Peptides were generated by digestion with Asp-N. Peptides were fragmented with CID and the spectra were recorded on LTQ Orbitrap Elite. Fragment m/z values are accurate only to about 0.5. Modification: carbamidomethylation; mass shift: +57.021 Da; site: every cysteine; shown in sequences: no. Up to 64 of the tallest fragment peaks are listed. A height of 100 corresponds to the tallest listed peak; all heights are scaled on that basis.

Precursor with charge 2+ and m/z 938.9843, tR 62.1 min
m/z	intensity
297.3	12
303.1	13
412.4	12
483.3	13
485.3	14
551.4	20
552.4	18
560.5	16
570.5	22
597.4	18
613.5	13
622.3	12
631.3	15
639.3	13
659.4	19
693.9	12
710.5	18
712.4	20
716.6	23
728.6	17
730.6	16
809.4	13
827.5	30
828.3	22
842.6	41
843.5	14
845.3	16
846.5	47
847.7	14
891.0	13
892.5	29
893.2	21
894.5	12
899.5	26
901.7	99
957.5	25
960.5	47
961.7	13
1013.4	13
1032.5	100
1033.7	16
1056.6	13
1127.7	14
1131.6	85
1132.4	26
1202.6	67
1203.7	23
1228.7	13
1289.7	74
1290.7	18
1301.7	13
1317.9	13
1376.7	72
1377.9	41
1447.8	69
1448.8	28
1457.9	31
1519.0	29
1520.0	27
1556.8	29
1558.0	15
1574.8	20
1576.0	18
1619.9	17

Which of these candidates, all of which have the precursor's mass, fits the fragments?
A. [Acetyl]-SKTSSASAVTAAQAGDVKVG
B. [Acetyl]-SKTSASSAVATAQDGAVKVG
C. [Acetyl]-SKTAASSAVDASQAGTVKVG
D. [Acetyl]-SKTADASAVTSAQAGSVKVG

Pick C, [Acetyl]-SKTAASSAVDASQAGTVKVG.

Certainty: 85%
Alternative assignments: SK[Acetyl]TAASSAVDASQAGTVKVG [15%]
Marked peaks for the first candidate:
303.1  y3
483.3  b5-H2O
485.3  y5-H2O
560.5  y6
613.5  y7-H2O
631.3  y7
659.4  b14++
827.5  b9-H2O
845.3  b9
846.5  y9
899.5  y10-H2O
901.7  b19++
960.5  b10
961.7  b10 isotope
1013.4  b11-H2O
1032.5  y11
1033.7  y11 isotope
1131.6  y12
1132.4  y12 isotope
1202.6  y13
1203.7  y13 isotope
1289.7  y14
1290.7  y14 isotope
1376.7  y15
1447.8  y16
1448.8  y16 isotope
1556.8  b17-H2O
1574.8  b17
1576.0  b17 isotope
1619.9  y18